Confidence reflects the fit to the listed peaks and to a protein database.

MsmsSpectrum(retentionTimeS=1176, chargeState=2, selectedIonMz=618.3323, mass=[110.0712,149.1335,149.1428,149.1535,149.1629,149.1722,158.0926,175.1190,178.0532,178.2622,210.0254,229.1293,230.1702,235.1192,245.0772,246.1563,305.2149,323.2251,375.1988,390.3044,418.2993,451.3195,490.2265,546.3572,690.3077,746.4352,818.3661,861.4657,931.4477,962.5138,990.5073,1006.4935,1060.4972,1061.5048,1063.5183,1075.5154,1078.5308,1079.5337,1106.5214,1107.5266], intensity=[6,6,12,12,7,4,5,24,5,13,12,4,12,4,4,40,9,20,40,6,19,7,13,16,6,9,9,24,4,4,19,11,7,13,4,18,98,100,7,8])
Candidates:
- [TMTpro]-LQAEDEAR (0.99)
Modified residues: a TMTpro tag on the N-terminus
Backbone bonds with an ion: 6 of 7
Protein match: Synemin (Synm, Q70IV5)
Location: 221-228
Neutral mass: 1234.650 Da
Order not fixed by the main ion series: A3-E4
Ion assignments: 246.1563 (y2+) | 375.1988 (y3+) | 175.1190 (y1+) | 861.4657 (b5+) | 418.2993 (b1+) | 990.5073 (b6+) | 546.3572 (b2+) | 490.2265 (y4+) | 305.2149 (cleaved tag) | 746.4352 (b4+) | 818.3661 (y7+) | 690.3077 (y6+) | 390.3044 (a1+) | 158.0926 (y1-NH3+) | 229.1293 (y2-NH3+) | 962.5138 (a6+)

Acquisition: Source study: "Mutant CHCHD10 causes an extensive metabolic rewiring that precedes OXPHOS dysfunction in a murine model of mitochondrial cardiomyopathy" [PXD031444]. The sample derives from Mus musculus. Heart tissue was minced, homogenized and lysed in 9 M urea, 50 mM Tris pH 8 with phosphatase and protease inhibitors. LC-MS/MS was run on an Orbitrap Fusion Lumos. Recorded for this sample: material: heart. The enzyme used for digestion was trypsin. MS2 spectra: HCD, acquired on Orbitrap Fusion Lumos.